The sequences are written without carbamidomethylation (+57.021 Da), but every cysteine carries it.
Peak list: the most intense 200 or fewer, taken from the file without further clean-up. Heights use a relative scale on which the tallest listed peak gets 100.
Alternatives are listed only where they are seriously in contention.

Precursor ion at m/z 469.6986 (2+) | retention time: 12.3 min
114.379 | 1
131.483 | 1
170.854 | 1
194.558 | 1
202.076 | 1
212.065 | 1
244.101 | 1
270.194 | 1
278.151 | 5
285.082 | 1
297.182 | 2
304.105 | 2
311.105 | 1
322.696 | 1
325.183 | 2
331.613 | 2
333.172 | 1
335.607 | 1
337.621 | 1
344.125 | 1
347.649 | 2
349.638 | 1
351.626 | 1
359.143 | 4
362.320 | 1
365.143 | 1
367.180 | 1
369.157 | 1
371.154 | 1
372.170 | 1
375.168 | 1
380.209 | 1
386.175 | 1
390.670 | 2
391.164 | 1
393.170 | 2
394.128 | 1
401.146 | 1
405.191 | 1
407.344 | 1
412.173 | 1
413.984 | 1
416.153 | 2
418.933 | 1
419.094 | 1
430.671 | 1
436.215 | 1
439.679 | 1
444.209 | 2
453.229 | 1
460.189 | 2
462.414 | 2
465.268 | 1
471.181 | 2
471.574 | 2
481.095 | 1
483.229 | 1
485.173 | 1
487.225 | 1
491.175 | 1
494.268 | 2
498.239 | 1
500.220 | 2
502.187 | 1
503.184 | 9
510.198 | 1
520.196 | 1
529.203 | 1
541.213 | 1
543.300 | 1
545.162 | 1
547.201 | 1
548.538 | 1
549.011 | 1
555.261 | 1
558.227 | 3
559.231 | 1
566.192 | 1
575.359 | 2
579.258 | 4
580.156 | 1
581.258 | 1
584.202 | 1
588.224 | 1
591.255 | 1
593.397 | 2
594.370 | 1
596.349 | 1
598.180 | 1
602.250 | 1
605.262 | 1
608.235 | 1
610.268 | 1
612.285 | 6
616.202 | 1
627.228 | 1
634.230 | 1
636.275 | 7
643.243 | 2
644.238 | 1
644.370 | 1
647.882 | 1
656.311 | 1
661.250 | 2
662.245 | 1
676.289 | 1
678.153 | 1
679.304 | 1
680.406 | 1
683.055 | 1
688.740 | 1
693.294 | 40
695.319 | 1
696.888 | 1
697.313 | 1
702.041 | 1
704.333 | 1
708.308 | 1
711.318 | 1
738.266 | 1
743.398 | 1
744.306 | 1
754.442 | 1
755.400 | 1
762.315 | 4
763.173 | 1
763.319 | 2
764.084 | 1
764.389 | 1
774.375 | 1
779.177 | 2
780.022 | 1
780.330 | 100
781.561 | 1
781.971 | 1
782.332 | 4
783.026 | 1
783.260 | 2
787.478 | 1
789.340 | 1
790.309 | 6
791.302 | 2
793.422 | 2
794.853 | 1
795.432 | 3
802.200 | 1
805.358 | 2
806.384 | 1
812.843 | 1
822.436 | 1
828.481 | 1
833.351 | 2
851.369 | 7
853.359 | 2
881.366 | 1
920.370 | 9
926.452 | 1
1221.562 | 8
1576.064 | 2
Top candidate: SASGGWDMK, very high
PTMs: none
Chemical formula: C39H59N11O14S
Theoretical neutral mass: 937.3964 Da
Error: -14.6 ppm
Intensity explained: 52%
Bonds covered: 7 of 8
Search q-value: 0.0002
Protein match: Glutamate synthase [NADH] (PDIGIT_LOCUS4190, A0A9W4UBD5)
Protein positions: 2011-2019
Order not fixed by the main ion series: M8-K9
Fragment matches:
278.151 y2
375.168 y3-18
390.670 y7^2+
393.170 y3
416.153 int(GGWD)
579.258 y4
636.275 y5
643.243 b7-18
661.250 b7
693.294 y6
762.315 y7-18
763.319 y7-18 isotope
780.330 y7
833.351 y8-18
851.369 y8

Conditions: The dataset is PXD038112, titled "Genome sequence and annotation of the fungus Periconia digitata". Species sampled: Periconia digitata. Experimental condition: strain: Y3 (CNCM I-4278); material: mycelium. Cleaved with trypsin. The experiment used timsTOF Pro as its mass spectrometer.